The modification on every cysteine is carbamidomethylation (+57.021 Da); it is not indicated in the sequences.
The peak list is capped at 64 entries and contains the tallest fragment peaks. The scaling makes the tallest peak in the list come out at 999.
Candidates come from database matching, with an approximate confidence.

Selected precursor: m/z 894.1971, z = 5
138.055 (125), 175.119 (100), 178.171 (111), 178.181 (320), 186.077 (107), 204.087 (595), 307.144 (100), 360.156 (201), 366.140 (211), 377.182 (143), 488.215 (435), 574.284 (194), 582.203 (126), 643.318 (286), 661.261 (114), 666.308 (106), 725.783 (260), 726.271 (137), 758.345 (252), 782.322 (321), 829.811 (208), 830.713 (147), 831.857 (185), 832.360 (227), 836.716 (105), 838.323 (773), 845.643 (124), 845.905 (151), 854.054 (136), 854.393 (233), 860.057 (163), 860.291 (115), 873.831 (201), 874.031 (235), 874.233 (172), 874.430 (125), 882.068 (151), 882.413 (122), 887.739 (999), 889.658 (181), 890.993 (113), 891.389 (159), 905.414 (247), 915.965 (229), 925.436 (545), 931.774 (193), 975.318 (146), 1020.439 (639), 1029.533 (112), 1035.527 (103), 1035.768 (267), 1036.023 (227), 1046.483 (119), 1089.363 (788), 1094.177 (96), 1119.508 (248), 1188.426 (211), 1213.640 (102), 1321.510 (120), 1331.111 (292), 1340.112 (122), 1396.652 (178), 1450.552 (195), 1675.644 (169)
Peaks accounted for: y2 307.14, y4 582.20, y6 860.29, y7 975.32, y8 1089.36, y9 1188.43, y13 1675.64, y13^2 838.32, b23^3 860.06, b24^2 1340.11, b25^2 1396.65, y13-17^2 829.81, b24-18^2 1331.11, internal PFD 360.16, internal PFDQ 488.22
Likeliest peptide: GVSLSNHHFYEESKPFTCLDGTATIPFDQVNDDYCDCK (tentative)

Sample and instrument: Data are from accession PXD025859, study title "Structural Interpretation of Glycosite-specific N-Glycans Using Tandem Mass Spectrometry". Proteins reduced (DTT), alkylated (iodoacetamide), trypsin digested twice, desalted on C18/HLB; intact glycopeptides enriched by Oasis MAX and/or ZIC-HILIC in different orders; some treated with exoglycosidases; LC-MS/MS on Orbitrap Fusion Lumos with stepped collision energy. Sample details: organism: Mus musculus; material: brain; treatment: untreated; extract: MAX glycopeptide enrichment. The proteins were cleaved with trypsin. Note that the data were acquired on Orbitrap Fusion Lumos with HCD fragmentation.